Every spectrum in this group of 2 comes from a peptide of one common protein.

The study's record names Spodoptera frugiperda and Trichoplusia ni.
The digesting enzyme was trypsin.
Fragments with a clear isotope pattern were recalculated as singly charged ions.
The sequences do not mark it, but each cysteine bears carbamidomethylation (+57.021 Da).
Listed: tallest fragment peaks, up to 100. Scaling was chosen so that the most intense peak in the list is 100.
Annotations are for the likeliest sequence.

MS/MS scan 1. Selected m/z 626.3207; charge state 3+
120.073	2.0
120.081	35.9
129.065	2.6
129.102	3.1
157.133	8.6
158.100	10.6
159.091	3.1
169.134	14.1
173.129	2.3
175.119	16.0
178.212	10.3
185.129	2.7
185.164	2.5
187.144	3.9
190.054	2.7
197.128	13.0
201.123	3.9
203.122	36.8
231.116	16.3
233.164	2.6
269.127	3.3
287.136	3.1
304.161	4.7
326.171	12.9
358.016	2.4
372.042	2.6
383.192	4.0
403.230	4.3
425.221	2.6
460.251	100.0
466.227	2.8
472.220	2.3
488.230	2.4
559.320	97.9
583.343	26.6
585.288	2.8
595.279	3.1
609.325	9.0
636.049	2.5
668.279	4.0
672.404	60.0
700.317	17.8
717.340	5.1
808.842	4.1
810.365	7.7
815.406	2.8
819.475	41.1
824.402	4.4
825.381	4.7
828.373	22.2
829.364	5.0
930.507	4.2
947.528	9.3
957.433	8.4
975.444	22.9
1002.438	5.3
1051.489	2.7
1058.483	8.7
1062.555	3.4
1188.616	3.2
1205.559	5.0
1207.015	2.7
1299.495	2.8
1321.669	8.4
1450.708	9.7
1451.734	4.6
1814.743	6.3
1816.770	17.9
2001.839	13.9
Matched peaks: 120.08 immonium F | 169.13 VP-CO internal | 175.12 y1 | 197.13 VP internal | 203.12 a2 | 231.12 b2 | 287.14 y2-NH3 | 304.16 y2 | 326.17 PVE internal | 383.19 PVEG internal | 403.23 y3 | 460.25 y4 | 559.32 y5 | 585.29 PVEGTT internal | 672.40 y6 | 819.48 y7 | 930.51 y8-NH3 | 947.53 y8 | 1058.48 b10 | 1062.56 y9 | 1205.56 b11 | 1321.67 y12 | 1450.71 y13
Sequence: MVPVEGTTDQFLVGVER (prob. 99%)

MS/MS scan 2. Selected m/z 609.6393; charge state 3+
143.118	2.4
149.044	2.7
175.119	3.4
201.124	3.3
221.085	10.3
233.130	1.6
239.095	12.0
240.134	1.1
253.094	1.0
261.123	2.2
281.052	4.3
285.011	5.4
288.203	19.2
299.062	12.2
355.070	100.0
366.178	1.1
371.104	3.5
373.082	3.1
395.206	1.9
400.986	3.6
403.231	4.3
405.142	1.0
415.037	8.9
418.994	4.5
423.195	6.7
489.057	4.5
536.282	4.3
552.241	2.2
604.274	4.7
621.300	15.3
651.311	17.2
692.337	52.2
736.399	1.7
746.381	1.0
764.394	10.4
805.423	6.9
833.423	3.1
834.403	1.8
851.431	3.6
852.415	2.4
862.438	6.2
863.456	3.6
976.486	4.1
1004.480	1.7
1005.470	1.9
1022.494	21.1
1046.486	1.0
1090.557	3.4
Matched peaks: 143.12 a2 | 175.12 y1 | 201.12 IS internal | 253.09 DH internal | 288.20 y2 | 366.18 DHI internal | 395.21 a4 | 403.23 y3 | 405.14 AW[Dioxidation]D internal | 423.20 b4 | 536.28 b5 | 604.27 y4-NH3 | 621.30 y4 | 651.31 b6 | 692.34 y5 | 736.40 a7 | 746.38 b7-H2O | 764.39 b7 | 805.42 y6 | 833.42 b8-H2O | 851.43 b8 | 862.44 y7 | 976.49 y8 | 1004.48 b10-H2O | 1005.47 b10-NH3 | 1022.49 b10 | 1046.49 y9-NH3
Sequence: VADHIDISNGLAW[Dioxidation]DLR (prob. 90%)

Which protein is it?
Regucalcin (LOC113500261, A0A7E5W7X7, Trichoplusia ni).

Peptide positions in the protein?
MVPVEGTTDQFLVGVER (81-97), VADHIDISNGLAWDLR (173-188).

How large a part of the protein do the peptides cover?
33/325 residues (10%).